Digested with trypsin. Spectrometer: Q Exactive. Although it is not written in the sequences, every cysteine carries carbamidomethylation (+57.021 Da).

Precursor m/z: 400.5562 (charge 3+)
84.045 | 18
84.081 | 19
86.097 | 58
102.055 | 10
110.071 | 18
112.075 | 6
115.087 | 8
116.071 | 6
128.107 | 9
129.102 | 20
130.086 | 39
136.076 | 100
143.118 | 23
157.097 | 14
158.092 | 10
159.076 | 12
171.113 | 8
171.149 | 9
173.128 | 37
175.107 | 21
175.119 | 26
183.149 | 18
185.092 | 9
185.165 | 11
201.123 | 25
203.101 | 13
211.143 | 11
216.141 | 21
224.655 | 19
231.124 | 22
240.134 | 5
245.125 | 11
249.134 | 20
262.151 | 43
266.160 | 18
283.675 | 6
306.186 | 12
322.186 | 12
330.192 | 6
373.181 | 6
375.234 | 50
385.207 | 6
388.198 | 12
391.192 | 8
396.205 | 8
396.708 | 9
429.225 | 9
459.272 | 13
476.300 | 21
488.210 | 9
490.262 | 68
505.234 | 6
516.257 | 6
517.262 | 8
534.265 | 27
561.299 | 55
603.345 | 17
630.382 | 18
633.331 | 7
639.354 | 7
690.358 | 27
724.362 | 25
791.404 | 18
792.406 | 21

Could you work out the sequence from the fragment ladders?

The precursor appears at m/z 400.5562 with charge 3+; its neutral mass is 1198.647 Da.

The y series goes from the C-terminus, and its starting value is water plus a proton (19.018):
y1 175.119: +156.101 = R
y2 262.151: +87.032 = S
y3 375.234: +113.083 = L/I
y4 490.262: +115.028 = D
y5 561.299: +71.037 = A
y6 724.362: +163.063 = Y
Interval from the last y ion to the full peptide (MH+): 475.29 = a gap of unknown composition

b fragments, read from the N-terminus, starting with one proton (1.007):
b2 266.160: +265.153 = a mass that would fit H + K
b4 476.300: +210.140 = a mass that would fit L/I + P

Reading, N- to C-terminus: (265.153 Da)(210.140 Da)YADLSR (unresolved stretches are given as masses). Mass does not tell L from I, so L stands for either.

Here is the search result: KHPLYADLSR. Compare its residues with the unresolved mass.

265.153: KH, 265.154 by calculation
210.140: PL, 210.137 by calculation
The whole peptide comes to 1198.646 Da, against 1198.647 measured.

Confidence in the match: 99%
What each peak is: imm Y = 136.076, y4 = 490.262, imm L/I = 86.097, y5 = 561.299, y3 = 375.234, y2 = 262.151, internal LS-CO = 173.128, y1 = 175.119, internal LS = 201.123, y6 = 724.362, b4 = 476.300, b2-NH3 = 249.134, imm K-NH3 = 84.081, internal PL-CO = 183.149, imm H = 110.071, b2 = 266.160, b4-NH3 = 459.272, y2-NH3 = 245.125, internal PL = 211.143, y1-NH3 = 158.092